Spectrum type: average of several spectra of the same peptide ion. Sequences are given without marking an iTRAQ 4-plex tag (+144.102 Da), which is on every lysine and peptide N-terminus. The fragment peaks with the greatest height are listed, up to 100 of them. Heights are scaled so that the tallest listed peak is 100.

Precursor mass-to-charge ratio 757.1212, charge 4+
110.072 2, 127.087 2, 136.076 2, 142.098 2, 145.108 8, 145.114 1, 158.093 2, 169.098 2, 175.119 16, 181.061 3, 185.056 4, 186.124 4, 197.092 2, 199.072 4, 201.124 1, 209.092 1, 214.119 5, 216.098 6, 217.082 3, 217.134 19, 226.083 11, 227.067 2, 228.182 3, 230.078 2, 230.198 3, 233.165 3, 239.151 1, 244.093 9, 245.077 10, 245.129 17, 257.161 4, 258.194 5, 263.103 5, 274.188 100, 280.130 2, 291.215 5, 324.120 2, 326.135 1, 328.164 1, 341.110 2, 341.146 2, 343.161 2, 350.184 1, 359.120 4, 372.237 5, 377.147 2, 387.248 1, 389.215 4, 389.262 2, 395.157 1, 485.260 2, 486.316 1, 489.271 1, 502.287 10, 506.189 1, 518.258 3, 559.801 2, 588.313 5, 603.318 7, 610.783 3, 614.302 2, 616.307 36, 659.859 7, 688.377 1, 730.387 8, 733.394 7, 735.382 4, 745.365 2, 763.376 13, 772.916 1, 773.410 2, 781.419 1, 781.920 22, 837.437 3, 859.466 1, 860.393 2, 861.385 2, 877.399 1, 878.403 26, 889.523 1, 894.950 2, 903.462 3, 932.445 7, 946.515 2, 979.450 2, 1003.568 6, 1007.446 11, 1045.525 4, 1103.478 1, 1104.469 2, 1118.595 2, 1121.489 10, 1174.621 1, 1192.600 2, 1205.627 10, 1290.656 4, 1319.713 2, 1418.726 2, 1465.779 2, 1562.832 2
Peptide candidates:
- INDEFDENVNEPFISDNKVEDVR | secure
Formula: C125[13C]6H201N33[15N]2O47
Identified fragments: 175.119 y1 +R | 274.188 y2 +V | 389.215 y3 +D | 518.258 y4 +E | 889.523 y6 +KV | 1003.568 y7 +N | 502.287 y7++ | 1118.595 y8 +D | 559.801 y8++ | 1205.627 y9 +S | 603.318 y9++ | 659.859 y10++ +I | 1465.779 y11 +F | 733.394 y11++ | 1562.832 y12 +P | 781.920 y12++ | 903.462 y14++ +NE | 258.194 b1 +I | 372.237 b2 +N | 616.307 b4 +DE | 763.376 b5 +F | 878.403 b6 +D | 1007.446 b7 +E | 1121.489 b8 +N | 158.093 y1-NH3 | 257.161 y2-NH3 | 772.916 y12-H2O++ | 773.410 y12-NH3++ | 837.437 y13-H2O++ | 894.950 y14-NH3++ | 745.365 b5-H2O | 860.393 b6-H2O | 861.385 b6-NH3 | 1103.478 b8-H2O | 1104.469 b8-NH3 | 230.198 a1 | 588.313 a4 | 735.382 a5 | 979.450 a7 | 186.124 internal-NV-CO | 201.124 internal-IS | 214.119 internal-NV | 216.098 internal-EN-CO | 217.082 internal-DE-CO | 217.134 internal-PF-CO | 226.083 internal-EN-H2O | 227.067 internal-DE-H2O | 230.078 internal-ND | 244.093 internal-EN | 245.077 internal-DE | 245.129 internal-PF | 263.103 internal-FD | 328.164 internal-NVN | 341.110 internal-NDE-H2O | 341.146 internal-NEP | 343.161 internal-ENV | 359.120 internal-NDE | 387.248 internal-NK | 486.316 internal-NKV | 506.189 internal-NDEF | 145.108 tag ion

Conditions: The biological material was derived from Plasmodium falciparum. Fragmentation mode: HCD.